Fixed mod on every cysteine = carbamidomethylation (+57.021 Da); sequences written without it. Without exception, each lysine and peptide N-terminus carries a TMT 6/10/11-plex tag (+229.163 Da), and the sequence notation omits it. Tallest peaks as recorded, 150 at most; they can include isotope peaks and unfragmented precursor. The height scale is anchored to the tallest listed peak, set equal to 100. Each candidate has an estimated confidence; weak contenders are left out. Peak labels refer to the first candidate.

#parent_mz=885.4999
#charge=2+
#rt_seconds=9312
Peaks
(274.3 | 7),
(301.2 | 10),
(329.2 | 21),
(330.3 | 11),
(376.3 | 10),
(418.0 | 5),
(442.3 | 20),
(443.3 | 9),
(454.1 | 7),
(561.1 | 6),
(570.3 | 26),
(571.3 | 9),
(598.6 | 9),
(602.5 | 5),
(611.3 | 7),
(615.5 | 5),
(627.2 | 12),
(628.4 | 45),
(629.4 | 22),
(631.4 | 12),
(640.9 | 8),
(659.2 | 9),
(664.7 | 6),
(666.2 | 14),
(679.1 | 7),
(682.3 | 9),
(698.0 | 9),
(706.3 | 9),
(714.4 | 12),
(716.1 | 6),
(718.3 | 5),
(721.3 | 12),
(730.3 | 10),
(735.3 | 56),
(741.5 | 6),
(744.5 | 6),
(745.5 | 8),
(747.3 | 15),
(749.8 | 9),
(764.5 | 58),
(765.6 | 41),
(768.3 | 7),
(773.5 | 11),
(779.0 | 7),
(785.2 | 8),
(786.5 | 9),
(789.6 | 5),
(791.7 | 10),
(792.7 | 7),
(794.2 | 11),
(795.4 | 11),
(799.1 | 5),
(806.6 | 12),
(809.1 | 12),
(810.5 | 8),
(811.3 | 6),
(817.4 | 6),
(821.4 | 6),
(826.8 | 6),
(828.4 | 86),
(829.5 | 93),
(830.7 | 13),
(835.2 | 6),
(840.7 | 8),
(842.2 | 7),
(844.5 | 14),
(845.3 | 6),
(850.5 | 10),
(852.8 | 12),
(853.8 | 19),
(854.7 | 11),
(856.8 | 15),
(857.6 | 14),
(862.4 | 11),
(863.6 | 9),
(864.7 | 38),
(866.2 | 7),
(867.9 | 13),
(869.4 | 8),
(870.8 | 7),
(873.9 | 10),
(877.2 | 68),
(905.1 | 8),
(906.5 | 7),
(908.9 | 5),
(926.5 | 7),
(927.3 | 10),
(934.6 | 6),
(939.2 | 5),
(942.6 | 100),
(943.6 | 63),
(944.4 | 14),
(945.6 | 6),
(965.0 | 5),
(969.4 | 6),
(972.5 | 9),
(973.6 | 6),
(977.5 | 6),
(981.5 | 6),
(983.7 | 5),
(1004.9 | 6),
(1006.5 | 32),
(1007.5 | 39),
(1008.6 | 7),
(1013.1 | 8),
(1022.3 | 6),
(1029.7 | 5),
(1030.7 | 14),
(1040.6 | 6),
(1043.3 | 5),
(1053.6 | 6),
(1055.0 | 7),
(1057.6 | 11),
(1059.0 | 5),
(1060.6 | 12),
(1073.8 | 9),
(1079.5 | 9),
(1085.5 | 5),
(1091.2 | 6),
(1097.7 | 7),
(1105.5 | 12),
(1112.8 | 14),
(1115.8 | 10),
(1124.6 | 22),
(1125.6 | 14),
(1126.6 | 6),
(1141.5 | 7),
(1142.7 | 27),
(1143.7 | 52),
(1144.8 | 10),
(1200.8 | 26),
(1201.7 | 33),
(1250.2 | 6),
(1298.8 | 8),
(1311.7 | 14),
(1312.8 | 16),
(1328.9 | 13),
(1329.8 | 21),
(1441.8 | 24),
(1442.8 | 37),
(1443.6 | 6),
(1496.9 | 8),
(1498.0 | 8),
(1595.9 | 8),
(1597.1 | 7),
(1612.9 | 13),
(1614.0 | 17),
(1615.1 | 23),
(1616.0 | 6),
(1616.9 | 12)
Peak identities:
b7: 942.6
y7: 828.4
y8: 943.6
y10: 1143.7
y5: 628.4
b9: 1142.7
y11: 1200.8
y13: 1441.8
y5 M+1: 629.4
b1: 329.2
b2: 442.3
y8 M+1: 944.4
y12-NH3: 1311.7
b5: 714.4
y10 M+1: 1144.8
a1: 301.2
b13: 1595.9
b6-NH3 or y7-H2O: 810.5
b12: 1496.9
b12 M+1: 1498.0
y8-NH3: 926.5
y5-NH3: 611.3
y2: 274.3
y6: 741.5
b8: 1029.7
Best candidate: VIQGSLDSLPQEVR
How sure: almost certain
Lower-ranked matches: -
Formula: C74[13C]4H133N20[15N]O25
Intensity explained: 28%
Bond coverage: 11 of 13
Protein's organism: Rattus norvegicus
Precursor neutral mass: 1768.985 Da
Order not shown by the fragments: P10-E12

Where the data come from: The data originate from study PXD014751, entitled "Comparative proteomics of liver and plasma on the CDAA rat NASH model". Organism: Rattus norvegicus. Rats were fed a choline-deficient L-amino acid-defined (CDAA) diet with cholesterol to induce NASH or a choline-supplemented (CSAA) control diet, and liver and plasma were profiled by TMT proteomics at 12 weeks to find fibrosis-predictive plasma biomarkers. Healthy and diseased animals were distributed equally across TMT plexes, and the results were integrated with liver RNA-Seq and histology. Sample conditions: strain: Han Wistar (RjHan:WI); time: 12 weeks on diet; diet: CDAA and CSAA animals mixed in one TMT plex. The protease here was trypsin. Mass spectrometer Orbitrap Fusion Lumos, fragmentation CID. Fragment m/z values are accurate only to about 0.5.